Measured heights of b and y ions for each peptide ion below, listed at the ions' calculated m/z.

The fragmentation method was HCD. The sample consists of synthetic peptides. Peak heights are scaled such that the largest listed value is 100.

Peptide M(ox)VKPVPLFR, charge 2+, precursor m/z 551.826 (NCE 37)
175.119 = 10 <y1>
247.111 = 7 <b2>
266.666 = 1 <y4++>
322.187 = 1 <y2>
334.694 = 1 <b6++>
364.726 = 1 <y6++>
375.206 = 1 <b3>
428.774 = 6 <y7++>
435.271 = 1 <y3>
532.324 = 19 <y4>
571.327 = 1 <b5>
631.393 = 4 <y5>
728.445 = 100 <y6>
781.464 = 1 <b7>
856.540 = 15 <y7>
928.532 = 1 <b8>
955.609 = 2 <y8>

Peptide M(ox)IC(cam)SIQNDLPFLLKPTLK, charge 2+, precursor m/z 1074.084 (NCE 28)
147.113 = 5 <y1>
260.197 = 6 <y2>
261.127 = 27 <b2>
421.157 = 43 <b3>
458.297 = 100 <y4>
508.189 = 20 <b4>
586.392 = 39 <y5>
621.273 = 12 <b5>
699.476 = 19 <y6>
749.332 = 10 <b6>
812.560 = 13 <y7>
820.493 = 4 <y14++>
864.009 = 7 <y15++>
944.024 = 31 <y16++>
959.629 = 5 <y8>
978.402 = 14 <b8>
1001.031 = 4 <b17++>
1056.682 = 70 <y9>
1091.486 = 15 <b9>
1169.766 = 31 <y10>
1284.793 = 16 <y11>
1398.836 = 28 <y12>
1526.894 = 40 <y13>
1561.775 = 10 <b13>
1639.978 = 10 <y14>
1727.010 = 12 <y15>

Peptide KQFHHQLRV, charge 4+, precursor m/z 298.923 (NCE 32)
118.086 = 13 <y1>
226.787 = 5 <b5+++>
257.161 = 37 <b2>
274.187 = 100 <y2>
307.168 = 5 <b7+++>
326.698 = 21 <y5++>
387.271 = 58 <y3>
395.228 = 12 <y6++>
515.330 = 66 <y4>
541.288 = 11 <b4>
652.389 = 43 <y5>

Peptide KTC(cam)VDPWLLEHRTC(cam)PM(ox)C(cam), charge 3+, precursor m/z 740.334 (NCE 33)
179.048 = 100 <y1>
230.150 = 6 <b2>
326.084 = 8 <y2>
390.181 = 4 <b3>
423.137 = 28 <y3>
444.208 = 4 <b7++>
489.191 = 4 <y7++>
583.167 = 5 <y4>
604.276 = 39 <b5>
610.254 = 4 <y9++>
666.797 = 5 <y10++>
701.329 = 9 <b6>
808.363 = 16 <y12++>
840.316 = 9 <y6>
887.408 = 35 <b7>
898.932 = 7 <b14++>
915.410 = 5 <y14++>
977.375 = 20 <y7>
1000.492 = 12 <b8>
1045.949 = 6 <y16++>
1106.418 = 18 <y8>
1219.502 = 17 <y9>
1242.619 = 6 <b10>
1332.586 = 6 <y10>

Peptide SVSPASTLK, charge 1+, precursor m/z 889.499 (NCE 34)
147.113 = 11 <y1>
187.108 = 9 <b2>
260.197 = 10 <y2>
274.140 = 12 <b3>
361.245 = 25 <y3>
371.193 = 5 <b4>
448.277 = 38 <y4>
519.314 = 5 <y5>
616.366 = 100 <y6>
630.309 = 7 <b7>
703.398 = 52 <y7>
743.393 = 2 <b8>

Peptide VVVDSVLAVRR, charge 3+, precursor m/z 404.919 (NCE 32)
175.119 = 33 <y1>
199.144 = 18 <b2>
307.708 = 4 <y5++>
331.220 = 3 <y2>
357.243 = 2 <y6++>
400.759 = 65 <y7++>
430.288 = 3 <y3>
458.272 = 32 <y8++>
501.326 = 8 <y4>
507.806 = 100 <y9++>
557.341 = 30 <y10++>
614.410 = 10 <y5>
713.478 = 3 <y6>
800.510 = 3 <y7>
915.537 = 4 <y8>

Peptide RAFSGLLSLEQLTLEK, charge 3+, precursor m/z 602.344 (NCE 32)
147.113 = 27 <y1>
276.155 = 13 <y2>
316.679 = 3 <b6++>
373.221 = 5 <b7++>
389.239 = 16 <y3>
416.737 = 13 <b8++>
462.246 = 4 <b4>
487.282 = 7 <y8++>
490.287 = 34 <y4>
519.267 = 33 <b5>
537.801 = 4 <b10++>
601.830 = 30 <b11++>
603.371 = 19 <y5>
632.352 = 100 <b6>
731.430 = 22 <y6>
745.436 = 33 <b7>
832.468 = 31 <b8>
860.472 = 50 <y7>
945.552 = 9 <b9>
973.556 = 11 <y8>
1060.589 = 26 <y9>
1074.594 = 5 <b10>